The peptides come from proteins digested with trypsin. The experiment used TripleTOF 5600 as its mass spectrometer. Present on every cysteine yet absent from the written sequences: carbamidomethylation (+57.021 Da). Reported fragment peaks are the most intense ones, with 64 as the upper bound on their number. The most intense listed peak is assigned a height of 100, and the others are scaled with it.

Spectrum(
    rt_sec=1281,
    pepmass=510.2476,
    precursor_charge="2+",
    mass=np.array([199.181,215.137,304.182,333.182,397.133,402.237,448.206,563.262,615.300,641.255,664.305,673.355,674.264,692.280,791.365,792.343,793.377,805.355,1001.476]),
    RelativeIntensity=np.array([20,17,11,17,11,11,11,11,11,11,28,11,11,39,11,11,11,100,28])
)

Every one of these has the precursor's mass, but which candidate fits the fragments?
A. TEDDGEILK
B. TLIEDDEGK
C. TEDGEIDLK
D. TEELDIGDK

The answer is B. Matching the b and y ions to the spectrum gives 0 for A, 5 for B, 0 for C and 0 for D.

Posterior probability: 0.99
Annotation: y3 333.182, y4 448.206, y6 692.280, y7 805.355, b2 215.137, y6-H2O 674.264